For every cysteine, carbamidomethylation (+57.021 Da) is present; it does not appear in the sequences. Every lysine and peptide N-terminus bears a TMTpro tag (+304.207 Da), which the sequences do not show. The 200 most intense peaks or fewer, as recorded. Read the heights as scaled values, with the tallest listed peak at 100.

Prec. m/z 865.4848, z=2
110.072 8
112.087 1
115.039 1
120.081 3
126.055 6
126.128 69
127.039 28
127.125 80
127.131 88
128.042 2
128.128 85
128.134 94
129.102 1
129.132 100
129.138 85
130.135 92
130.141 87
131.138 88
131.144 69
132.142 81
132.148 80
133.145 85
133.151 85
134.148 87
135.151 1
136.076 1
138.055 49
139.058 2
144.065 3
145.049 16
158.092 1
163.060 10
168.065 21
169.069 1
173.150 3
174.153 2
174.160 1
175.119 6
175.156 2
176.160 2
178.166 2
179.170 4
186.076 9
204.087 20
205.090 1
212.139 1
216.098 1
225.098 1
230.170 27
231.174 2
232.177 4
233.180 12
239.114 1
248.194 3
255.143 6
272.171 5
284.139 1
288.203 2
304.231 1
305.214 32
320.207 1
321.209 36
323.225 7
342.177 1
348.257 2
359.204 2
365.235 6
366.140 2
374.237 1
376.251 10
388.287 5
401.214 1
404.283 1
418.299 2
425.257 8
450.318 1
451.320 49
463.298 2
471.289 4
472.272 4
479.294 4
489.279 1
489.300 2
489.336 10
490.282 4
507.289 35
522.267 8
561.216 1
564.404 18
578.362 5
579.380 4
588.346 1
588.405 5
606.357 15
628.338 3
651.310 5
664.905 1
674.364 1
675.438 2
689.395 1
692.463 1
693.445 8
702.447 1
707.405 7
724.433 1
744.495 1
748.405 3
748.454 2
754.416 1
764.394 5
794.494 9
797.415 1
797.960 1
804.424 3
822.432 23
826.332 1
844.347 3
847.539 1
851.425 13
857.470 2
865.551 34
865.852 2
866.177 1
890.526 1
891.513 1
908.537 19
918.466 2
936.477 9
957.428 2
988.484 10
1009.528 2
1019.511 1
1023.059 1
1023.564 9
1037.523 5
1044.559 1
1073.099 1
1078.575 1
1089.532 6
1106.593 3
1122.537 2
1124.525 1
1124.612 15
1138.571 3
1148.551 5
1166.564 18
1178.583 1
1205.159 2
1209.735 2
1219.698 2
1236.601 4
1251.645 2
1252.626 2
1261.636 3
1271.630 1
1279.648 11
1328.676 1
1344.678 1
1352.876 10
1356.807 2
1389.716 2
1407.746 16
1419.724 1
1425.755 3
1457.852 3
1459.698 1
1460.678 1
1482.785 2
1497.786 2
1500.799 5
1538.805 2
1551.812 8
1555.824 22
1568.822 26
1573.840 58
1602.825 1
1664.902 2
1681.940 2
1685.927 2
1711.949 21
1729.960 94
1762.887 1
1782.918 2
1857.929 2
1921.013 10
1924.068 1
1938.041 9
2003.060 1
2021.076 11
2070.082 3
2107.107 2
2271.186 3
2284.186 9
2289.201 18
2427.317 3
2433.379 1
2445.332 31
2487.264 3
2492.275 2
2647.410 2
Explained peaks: y1 +K (451.320); y2 +I (564.404); y3 +E (693.445); y4 +T (794.494); y5 +N (908.537); y6 +D (1023.564); y7 +T (1124.612); b1 +W(ox) (507.289); b2 +V (606.357); b3 +T (707.405); b4 +D (822.432); b5 +N (936.477); b6 +T (1037.523); b7 +E (1166.564); b8 +I (1279.648); y3-H2O (675.438); y5-H2O (890.526); y5-NH3 (891.513); y7-H2O (1106.593); b2-H2O (588.346); b3-H2O (689.395); b4-H2O (804.424); b5-H2O (918.466); b6-H2O (1019.511); b7-H2O (1148.551); b8-H2O (1261.636); a1 (479.294); a2 (578.362); a6 (1009.528); a7 (1138.571); parent (1729.960); cleaved tag (305.214); tag reporter (126.128); tag reporter (127.125); tag reporter (127.131); tag reporter (128.128); tag reporter (128.134); tag reporter (129.132); tag reporter (129.138); tag reporter (130.135); tag reporter (130.141); tag reporter (131.138); tag reporter (131.144); tag reporter (132.142); tag reporter (132.148); tag reporter (133.145); tag reporter (133.151); tag reporter (134.148); tag reporter (135.151)
Suggested sequence: W(ox)VTDNTEIK (0.90)
Mods: oxidation on W1 | Chemical formula: C65[13C]14H126N14[15N]4O24 | Calculated mass: 1728.9543 Da | Precursor error: +0.4 ppm | Share of listed intensity explained: 68% | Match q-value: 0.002 | Protein match: Titin (TTN, A0A9F5I8Y1) | Protein positions: 16839-16847 | Protein's organism: Python bivittatus | Observed mass: 1728.955 Da | Residues whose order the peaks leave open: none

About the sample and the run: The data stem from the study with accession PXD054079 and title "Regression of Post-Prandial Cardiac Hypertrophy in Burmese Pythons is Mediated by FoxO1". Sampled organism(s): Python bivittatus. The sample: material: heart ventricle tissue; mixed: pooled feeding timepoints (TMT multiplex). Proteins were cut into peptides with trypsin. The experiment used Q Exactive HF-X as its mass spectrometer. Fragment m/z values are singly charged equivalents where a charge could be assigned, and as recorded otherwise.